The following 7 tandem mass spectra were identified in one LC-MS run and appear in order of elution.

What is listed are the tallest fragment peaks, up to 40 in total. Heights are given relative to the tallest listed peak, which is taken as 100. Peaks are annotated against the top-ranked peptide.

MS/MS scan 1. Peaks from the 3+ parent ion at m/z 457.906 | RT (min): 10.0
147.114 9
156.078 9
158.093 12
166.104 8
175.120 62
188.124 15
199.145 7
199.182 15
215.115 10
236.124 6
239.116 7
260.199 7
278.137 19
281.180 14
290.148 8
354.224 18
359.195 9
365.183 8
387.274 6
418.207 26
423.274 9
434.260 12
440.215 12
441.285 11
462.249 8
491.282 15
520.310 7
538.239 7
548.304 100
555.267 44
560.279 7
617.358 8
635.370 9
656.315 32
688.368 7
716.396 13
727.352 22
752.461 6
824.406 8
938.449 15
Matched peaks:
  175.120 y1 +R
  290.148 y2 +D
  418.207 y3 +Q
  555.267 y4 +H
  278.137 y4++
  656.315 y5 +T
  727.352 y6 +A
  824.406 y7 +P
  938.449 y9 +GG
  434.260 b1 +[TMTpro]-E
  491.282 b2 +G
  548.304 b3 +G
  716.396 b5 +PA
  158.093 y1-NH3
  538.239 y4-NH3
  520.310 a3
  239.116 TH internal
Top candidate: [TMTpro]-EGGPATHQDR
Reliability: 99%
Runners-up: none in contention
Species: Mus musculus
Neutral mass: 1370.696 Da
Order not shown by the fragments: none

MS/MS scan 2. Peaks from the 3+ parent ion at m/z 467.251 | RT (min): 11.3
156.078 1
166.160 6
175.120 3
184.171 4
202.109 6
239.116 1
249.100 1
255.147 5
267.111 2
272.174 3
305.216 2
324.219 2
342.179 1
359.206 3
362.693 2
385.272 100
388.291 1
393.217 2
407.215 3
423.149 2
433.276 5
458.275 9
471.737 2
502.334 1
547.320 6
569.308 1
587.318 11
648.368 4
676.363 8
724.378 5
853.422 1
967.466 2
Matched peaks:
  175.120 y1 +R
  272.174 y2 +P
  359.206 y3 +S
  458.275 y4 +V
  587.318 y5 +E
  724.378 y6 +H
  362.693 y6++
  853.422 y7 +E
  967.466 y8 +N
  433.276 b1 +[TMTpro]-Q
  547.320 b2 +N
  676.363 b3 +E
  407.215 b4++ +H
  471.737 b5++ +E
  255.147 y2-NH3
  342.179 y3-NH3
  569.308 y5-H2O
  648.368 a3
  305.216 intact tag
Top candidate: [TMTpro]-QNEHEVSPR
Reliability: 99%
Runners-up: none in contention
Species: Mus musculus
Neutral mass: 1398.731 Da
Order not shown by the fragments: none

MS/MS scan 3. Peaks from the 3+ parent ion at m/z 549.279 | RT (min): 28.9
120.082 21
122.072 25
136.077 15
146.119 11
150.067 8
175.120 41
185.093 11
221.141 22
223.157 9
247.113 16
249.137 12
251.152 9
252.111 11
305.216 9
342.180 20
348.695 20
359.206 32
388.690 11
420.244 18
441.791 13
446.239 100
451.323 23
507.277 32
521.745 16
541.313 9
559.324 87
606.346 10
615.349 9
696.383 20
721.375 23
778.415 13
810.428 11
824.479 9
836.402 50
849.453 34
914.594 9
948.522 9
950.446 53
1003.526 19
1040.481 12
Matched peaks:
  175.120 y1 +R
  359.206 y3 +PS
  446.239 y4 +S
  559.324 y5 +L
  696.383 y6 +H
  348.695 y6++
  810.428 y7 +N
  1040.481 y9 +DD
  420.244 b1 +[TMTpro]-D
  507.277 b2 +S
  606.346 b3 +V
  721.375 b4 +D
  836.402 b5 +D
  950.446 b6 +N
  342.180 y3-NH3
  541.313 y5-H2O
  185.093 SP internal
  223.157 HL-CO internal
  251.152 HL internal
  252.111 NH internal
  305.216 intact tag
Top candidate: [TMTpro]-DSVDDNHLSPSR
Reliability: 99%
Runners-up: none in contention
Species: Mus musculus
Neutral mass: 1644.815 Da
Order not shown by the fragments: P10-S11

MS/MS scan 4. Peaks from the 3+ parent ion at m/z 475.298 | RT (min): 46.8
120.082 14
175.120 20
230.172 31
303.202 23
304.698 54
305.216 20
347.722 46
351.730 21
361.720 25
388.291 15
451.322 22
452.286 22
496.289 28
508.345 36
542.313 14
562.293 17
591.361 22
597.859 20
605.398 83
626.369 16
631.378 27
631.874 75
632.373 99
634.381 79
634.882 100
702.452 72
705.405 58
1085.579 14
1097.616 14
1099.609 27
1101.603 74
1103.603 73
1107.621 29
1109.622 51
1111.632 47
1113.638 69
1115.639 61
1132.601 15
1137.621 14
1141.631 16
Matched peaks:
  451.322 y1 +K[TMTpro]
  508.345 y2 +G
  605.398 y3 +P
  303.202 y3++
  702.452 y4 +P
  351.730 y4++
  452.286 b1 +[TMTpro]-F
  304.698 b2++ +R
  361.720 b3++ +N
  591.361 b2-NH3
  705.405 b3-NH3
  120.082 immonium F
  305.216 intact tag
Top candidate: [TMTpro]-FRNPPGK[TMTpro]
Reliability: 99%
Runners-up: none in contention
Species: Mus musculus
Neutral mass: 1422.872 Da
Order not shown by the fragments: none

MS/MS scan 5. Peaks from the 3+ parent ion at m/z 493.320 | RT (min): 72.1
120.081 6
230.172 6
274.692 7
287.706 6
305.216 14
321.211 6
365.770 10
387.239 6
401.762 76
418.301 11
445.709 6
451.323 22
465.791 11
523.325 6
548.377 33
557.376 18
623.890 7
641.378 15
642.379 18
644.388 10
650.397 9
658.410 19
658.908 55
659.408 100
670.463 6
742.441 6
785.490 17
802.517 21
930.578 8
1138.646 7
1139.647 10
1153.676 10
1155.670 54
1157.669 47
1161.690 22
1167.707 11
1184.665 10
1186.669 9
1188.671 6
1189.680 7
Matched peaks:
  451.323 y1 +K[TMTpro]
  548.377 y2 +P
  274.692 y2++
  418.301 b1 +[TMTpro]-L
  287.706 b2++ +R
  802.517 b4 +LD
  401.762 b4++
  930.578 b5 +Q
  465.791 b5++
  659.408 y3-NH3
  557.376 b2-NH3
  670.463 b3-NH3
  785.490 b4-NH3
  305.216 intact tag
Top candidate: [TMTpro]-LRLDQPK[TMTpro]
Reliability: 95%
Runners-up: none in contention
Neutral mass: 1476.938 Da
Order not shown by the fragments: L3-D4

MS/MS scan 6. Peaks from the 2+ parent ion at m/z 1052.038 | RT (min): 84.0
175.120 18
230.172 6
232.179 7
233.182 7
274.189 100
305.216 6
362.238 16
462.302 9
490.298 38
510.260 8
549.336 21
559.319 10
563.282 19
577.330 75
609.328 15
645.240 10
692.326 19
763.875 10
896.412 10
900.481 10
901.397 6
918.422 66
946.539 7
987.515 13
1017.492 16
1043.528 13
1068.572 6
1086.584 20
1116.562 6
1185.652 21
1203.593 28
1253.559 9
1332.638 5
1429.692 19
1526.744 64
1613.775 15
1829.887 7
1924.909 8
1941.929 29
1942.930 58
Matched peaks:
  175.120 y1 +R
  274.189 y2 +V
  563.282 y5 +SSD
  692.326 y6 +E
  918.422 y8 +PE
  1017.492 y9 +V
  1116.562 y10 +V
  1203.593 y11 +S
  1332.638 y12 +E
  1429.692 y13 +P
  1526.744 y14 +P
  763.875 y14++
  1613.775 y15 +S
  362.238 b1 +[TMTpro]-G
  490.298 b2 +Q
  577.330 b3 +S
  900.481 b6 +PPE
  987.515 b7 +S
  1086.584 b8 +V
  1185.652 b9 +V
  1829.887 b15
  901.397 y8-NH3
  559.319 b3-H2O
  1068.572 b8-H2O
  462.302 a2
  549.336 a3
  1043.528 precursor-NH3++
  510.260 PPESV internal
  609.328 PPESVV internal
  645.240 PEESSD internal
  305.216 intact tag
Top candidate: [TMTpro]-GQSPPESVVPEESSDVR
Reliability: 99%
Runners-up: none in contention
Species: Mus musculus
Neutral mass: 2102.061 Da
Order not shown by the fragments: P10-E11, S13-D15

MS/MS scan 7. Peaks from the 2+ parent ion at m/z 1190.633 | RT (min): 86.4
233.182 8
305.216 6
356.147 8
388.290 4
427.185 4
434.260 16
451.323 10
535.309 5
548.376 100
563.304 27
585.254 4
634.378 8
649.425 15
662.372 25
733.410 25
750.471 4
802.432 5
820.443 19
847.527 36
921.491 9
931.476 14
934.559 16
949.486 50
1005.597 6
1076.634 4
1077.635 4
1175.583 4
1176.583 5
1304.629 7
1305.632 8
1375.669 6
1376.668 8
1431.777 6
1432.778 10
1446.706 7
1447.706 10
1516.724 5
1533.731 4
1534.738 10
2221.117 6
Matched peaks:
  451.323 y1 +K[TMTpro]
  548.376 y2 +P
  649.425 y3 +T
  750.471 y4 +T
  847.527 y5 +P
  934.559 y6 +S
  1005.597 y7 +A
  1076.634 y8 +A
  1431.777 y11 +PEE
  434.260 b1 +[TMTpro]-E
  563.304 b2 +E
  662.372 b3 +V
  733.410 b4 +A
  820.443 b5 +S
  949.486 b6 +E
  1175.583 b8 +PE
  1304.629 b9 +E
  1375.669 b10 +A
  1446.706 b11 +A
  1533.731 b12 +S
  802.432 b5-H2O
  931.476 b6-H2O
  535.309 a2
  634.378 a3
  921.491 a6
  356.147 EPE internal
  427.185 PEEA internal
  585.254 PEEAAS internal
  305.216 intact tag
  1077.635 y8 iso1
  1176.583 b8 iso1
  1305.632 b9 iso1
  1376.668 b10 iso1
  1432.778 y11 iso1
  1447.706 b11 iso1
Top candidate: [TMTpro]-EEVASEPEEAASPTTPK[TMTpro]
Reliability: 99%
Runners-up: none in contention
Species: Mus musculus
Neutral mass: 2379.251 Da
Order not shown by the fragments: P7-E8

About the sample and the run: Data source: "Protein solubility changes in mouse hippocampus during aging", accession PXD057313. Sample organism: Mus musculus. Hippocampal tissue fractions run on short gels, in-gel trypsin digestion, TMT18-plex labelling, pooled, basic pH RP fractionation, nano C18 90 min gradient LC-MS/MS on Orbitrap Exploris 480, data-dependent HCD. Sample details: run type: fraction series; material: hippocampus; fraction: 11. The protease here was trypsin. Run on Orbitrap Exploris 480, fragmented with HCD.